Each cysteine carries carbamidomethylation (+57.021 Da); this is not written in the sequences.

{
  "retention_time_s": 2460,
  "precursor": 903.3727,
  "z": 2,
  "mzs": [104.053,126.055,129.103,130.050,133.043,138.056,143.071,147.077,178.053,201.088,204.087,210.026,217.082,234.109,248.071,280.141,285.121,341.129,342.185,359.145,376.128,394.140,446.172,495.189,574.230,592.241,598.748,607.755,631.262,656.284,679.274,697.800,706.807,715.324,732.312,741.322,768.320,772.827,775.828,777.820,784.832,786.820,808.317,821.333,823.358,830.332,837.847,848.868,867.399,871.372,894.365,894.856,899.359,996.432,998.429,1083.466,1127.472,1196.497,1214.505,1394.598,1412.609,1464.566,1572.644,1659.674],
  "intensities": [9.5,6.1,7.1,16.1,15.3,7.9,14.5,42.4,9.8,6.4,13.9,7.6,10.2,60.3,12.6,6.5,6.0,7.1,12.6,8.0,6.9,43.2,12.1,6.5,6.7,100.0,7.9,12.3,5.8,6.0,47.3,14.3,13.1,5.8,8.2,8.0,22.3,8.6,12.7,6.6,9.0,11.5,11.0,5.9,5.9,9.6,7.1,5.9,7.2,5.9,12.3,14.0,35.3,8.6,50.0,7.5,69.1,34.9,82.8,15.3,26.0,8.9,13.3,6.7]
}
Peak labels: 147.077 [y1], 234.109 [y2], 394.140 [y3], 495.189 [y4], 592.241 [y5], 679.274 [y6], 808.317 [y7], 1464.566 [y12], 837.847 [y14^2], 342.185 [b3], 631.262 [b5], 768.320 [b6], 899.359 [b7], 998.429 [b8], 1127.472 [b9], 1214.505 [b10], 607.755 [b10^2], 656.284 [b11^2], 1412.609 [b12], 706.807 [b12^2], 1572.644 [b13], 786.820 [b13^2], 1659.674 [b14], 830.332 [b14^2], 130.050 [y1-NH3], 217.082 [y2-NH3], 376.128 [y3-H2O], 574.230 [y5-H2O], 1196.497 [b10-H2O], 598.748 [b10-H2O^2], 1394.598 [b12-H2O], 697.800 [b12-H2O^2], 777.820 [b13-H2O^2], 821.333 [b14-H2O^2], 894.365 [precursor-H2O^2], 894.856 [precursor-NH3^2], 248.071 [internal-CS], 446.172 [internal-SPTC], 104.053 [M immonium], 133.043 [C(cam) immonium]
Shortlist:
* MPICEHMVESPTCSQ [almost certain, 99%]
Formula: C72H116N20O26S4
Calculated mass: 1804.7252 Da
Mass error: +3.1 ppm
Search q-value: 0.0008
Protein's organism: Homo sapiens
Observed mass: 1804.731 Da

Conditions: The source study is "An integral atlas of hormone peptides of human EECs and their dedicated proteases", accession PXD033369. The origin of the sample is Homo sapiens. Sample conditions: genotype: wild type. Which protease was used? None; the peptides were measured undigested. The measurements were made on Orbitrap Exploris 480.